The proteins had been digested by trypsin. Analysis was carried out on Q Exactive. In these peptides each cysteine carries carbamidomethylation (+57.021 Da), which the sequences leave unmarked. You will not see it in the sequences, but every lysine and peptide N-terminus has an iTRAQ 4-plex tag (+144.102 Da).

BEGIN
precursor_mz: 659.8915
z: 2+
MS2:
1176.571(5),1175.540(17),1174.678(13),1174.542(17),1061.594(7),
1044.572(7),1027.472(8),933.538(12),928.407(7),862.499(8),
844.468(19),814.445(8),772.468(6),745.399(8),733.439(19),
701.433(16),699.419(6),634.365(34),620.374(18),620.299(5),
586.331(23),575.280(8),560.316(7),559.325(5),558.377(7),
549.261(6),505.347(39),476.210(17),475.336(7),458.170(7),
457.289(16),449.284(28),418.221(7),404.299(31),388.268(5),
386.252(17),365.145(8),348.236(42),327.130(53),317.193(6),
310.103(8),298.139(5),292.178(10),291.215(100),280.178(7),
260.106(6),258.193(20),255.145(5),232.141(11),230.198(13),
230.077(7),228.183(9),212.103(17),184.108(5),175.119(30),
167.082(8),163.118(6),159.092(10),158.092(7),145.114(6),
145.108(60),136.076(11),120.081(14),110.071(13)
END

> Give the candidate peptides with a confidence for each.
LQAEIDTLK
Assignment confidence: confident, 99%

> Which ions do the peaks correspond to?
y1 at 291.22, y2 at 404.30, y3 at 505.35, y4 at 620.37, y6 at 862.50, y7 at 933.54, y8 at 1061.59, b1 at 258.19, b2 at 386.25, b3 at 457.29, b4 at 586.33, b5 at 699.42, b6 at 814.45, y8-NH3 at 1044.57, a1 at 230.20, tag ion at 145.11

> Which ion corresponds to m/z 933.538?
m/z: 933.538 | Ion: y7 | Description: the last 7 residues (AEIDTLK), charge 1+